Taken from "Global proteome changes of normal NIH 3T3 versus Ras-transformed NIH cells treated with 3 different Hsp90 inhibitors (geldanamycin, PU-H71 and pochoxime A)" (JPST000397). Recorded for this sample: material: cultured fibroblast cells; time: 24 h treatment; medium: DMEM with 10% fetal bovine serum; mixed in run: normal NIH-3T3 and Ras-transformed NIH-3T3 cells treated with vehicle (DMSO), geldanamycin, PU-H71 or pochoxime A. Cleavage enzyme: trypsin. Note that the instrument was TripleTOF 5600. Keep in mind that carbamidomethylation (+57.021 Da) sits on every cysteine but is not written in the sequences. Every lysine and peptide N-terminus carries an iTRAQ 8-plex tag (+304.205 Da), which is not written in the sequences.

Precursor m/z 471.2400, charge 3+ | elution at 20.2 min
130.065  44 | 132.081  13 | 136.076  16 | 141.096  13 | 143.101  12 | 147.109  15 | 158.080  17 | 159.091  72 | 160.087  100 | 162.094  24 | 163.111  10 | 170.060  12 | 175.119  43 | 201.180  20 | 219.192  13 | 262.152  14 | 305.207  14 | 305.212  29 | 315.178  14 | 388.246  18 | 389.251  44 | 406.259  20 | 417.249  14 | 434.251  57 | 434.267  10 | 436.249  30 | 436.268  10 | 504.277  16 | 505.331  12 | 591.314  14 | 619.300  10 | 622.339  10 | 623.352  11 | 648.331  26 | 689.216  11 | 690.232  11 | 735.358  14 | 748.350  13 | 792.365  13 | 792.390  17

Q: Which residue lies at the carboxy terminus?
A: R (arginine).

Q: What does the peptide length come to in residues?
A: Its length is 10 residues.

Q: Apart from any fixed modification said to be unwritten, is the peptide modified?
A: No modifications to list.

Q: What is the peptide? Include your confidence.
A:
* EWGSGSDTLR [99%]

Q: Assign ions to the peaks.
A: 175.119 [y(1)]; 389.251 [y(3)]; 504.277 [y(4)]; 591.314 [y(5)]; 648.331 [y(6)]; 735.358 [y(7)]; 792.390 [y(8)]; 434.251 [b(1)]; 406.259 [a(1)]; 159.091 [imm(W)]; 305.212 [cleaved tag]

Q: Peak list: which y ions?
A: y1, y3, y4, y5, y6, y7 and y8.